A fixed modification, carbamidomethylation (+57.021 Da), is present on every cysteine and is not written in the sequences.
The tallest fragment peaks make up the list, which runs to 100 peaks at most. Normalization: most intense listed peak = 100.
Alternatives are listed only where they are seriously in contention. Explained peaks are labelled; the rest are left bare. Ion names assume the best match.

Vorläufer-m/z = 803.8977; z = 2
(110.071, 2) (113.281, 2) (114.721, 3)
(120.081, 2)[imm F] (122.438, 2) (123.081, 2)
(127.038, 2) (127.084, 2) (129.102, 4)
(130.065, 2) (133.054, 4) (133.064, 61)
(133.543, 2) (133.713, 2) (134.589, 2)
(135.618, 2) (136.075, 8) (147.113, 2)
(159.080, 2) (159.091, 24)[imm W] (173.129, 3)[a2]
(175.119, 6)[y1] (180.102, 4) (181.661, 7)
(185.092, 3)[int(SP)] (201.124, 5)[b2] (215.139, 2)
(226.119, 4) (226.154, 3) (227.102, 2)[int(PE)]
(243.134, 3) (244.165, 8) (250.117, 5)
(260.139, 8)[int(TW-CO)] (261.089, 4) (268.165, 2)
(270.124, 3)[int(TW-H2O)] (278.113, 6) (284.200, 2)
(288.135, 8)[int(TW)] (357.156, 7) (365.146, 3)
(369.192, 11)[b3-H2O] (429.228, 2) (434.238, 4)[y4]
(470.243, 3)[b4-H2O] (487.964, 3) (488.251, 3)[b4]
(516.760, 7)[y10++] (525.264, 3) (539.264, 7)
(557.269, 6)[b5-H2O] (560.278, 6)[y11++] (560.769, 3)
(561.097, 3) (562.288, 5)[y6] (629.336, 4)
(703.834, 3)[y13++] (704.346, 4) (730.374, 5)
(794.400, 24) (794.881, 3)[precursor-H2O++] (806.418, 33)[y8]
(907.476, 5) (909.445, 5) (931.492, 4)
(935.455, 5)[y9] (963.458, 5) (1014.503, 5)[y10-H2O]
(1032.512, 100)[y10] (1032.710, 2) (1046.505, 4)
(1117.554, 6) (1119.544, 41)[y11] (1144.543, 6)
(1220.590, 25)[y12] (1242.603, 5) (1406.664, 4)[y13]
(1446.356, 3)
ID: VTWTSPEPFGAGTTR
Confidence: almost certain, 99%
Modifications: none | Calculated monoisotopic mass: 1605.7787 Da | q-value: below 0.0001 | Taxon: Mycobacterium tuberculosis | Measured neutral mass: 1605.781 Da

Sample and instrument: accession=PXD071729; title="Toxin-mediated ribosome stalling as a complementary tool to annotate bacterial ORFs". Species sampled: Mycobacterium tuberculosis H37Rv. Protein digestion was performed with trypsin. The spectra were recorded on Orbitrap Eclipse.